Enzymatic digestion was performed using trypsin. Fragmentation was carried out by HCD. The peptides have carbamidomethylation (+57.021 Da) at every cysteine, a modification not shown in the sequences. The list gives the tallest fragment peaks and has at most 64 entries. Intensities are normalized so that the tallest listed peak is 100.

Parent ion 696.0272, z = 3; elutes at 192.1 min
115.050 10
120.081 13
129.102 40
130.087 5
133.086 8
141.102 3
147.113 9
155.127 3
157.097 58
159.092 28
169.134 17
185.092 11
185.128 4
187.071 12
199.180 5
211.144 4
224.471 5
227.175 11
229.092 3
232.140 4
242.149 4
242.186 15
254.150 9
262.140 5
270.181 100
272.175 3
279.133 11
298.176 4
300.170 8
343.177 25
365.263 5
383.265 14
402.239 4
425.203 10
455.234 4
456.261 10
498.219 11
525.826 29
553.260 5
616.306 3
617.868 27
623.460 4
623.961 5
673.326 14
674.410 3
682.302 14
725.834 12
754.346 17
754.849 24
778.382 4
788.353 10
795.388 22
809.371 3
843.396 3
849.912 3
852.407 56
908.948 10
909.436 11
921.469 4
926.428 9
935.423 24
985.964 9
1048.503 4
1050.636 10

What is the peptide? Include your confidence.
{"(carb)-LILPVGPAGGNQMLEQYDK": "99%"}

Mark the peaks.
  115.05 int(GG)
  129.10 a1
  130.09 y1-NH3
  147.11 y1
  157.10 b1
  199.18 int(IL-CO)
  211.14 int(LP)
  227.18 int(IL)
  229.09 int(GGN)
  242.19 a2
  254.15 int(PVG)
  262.14 y2
  270.18 b2
  383.27 b3
  425.20 y3
  553.26 y4
  682.30 y5
  725.83 y13²⁺
  754.35 y14²⁺
  754.85 y14²⁺ M+1
  795.39 y6
  843.40 y16-H2O²⁺
  852.41 y16²⁺
  908.95 y17²⁺
  926.43 y7